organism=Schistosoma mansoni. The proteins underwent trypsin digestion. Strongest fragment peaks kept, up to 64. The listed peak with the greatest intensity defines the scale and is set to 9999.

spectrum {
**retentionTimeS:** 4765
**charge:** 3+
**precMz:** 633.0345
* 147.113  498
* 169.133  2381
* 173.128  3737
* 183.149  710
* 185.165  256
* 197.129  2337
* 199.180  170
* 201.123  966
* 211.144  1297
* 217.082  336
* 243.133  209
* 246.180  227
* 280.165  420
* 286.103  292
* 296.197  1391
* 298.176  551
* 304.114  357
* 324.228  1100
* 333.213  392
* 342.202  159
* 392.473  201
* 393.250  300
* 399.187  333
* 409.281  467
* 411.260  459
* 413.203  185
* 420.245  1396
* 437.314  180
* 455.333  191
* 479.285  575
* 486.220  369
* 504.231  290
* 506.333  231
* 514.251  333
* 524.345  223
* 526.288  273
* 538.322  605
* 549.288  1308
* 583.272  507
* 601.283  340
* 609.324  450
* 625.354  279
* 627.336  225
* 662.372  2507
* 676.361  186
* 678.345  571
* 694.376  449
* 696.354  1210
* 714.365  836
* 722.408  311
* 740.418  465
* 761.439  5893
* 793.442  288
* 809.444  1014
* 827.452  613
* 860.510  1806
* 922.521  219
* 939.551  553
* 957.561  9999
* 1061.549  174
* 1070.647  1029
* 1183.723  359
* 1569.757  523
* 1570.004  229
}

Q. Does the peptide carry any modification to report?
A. Modifications to report: none.

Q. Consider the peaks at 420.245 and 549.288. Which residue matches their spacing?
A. A gap of 129.043 fits glutamate (E), residue mass 129.043.

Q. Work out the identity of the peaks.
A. 147.113 = y1; 169.133 = PV-CO internal; 173.128 = a2; 183.149 = PL-CO internal; 197.129 = PV internal; 201.123 = b2; 211.144 = PL internal; 217.082 = TD internal; 243.133 = IE internal; 246.180 = y2; 280.165 = SPL-H2O internal; 286.103 = TDS-H2O internal; 296.197 = PVV internal; 298.176 = SPL internal; 304.114 = TDS internal; 324.228 = PLL internal; 333.213 = y3; 342.202 = VIE internal; 399.187 = b4-H2O; 409.281 = LPVV internal; 411.260 = SPLL internal; 413.203 = DSPL internal; 420.245 = y4; 437.314 = PLLL internal; 479.285 = y9^2; 486.220 = b5-H2O; 504.231 = b5; 538.322 = PVVIE internal; 549.288 = y5; 583.272 = b6-H2O; 601.283 = b6; 625.354 = PVVIES internal; 662.372 = y6; 696.354 = b7-H2O; 714.365 = b7; 761.439 = y7; 809.444 = b8-H2O; 827.452 = b8; 860.510 = y8; 922.521 = b9-H2O; 939.551 = y9-H2O; 957.561 = y9; 1070.647 = y10; 1183.723 = y11

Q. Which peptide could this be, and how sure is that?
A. SLTDSPLLLPVVIESSVK (firm)

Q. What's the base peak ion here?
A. m/z 957.561 is assigned as y9, that is, the last 9 residues (PVVIESSVK), charge 1+.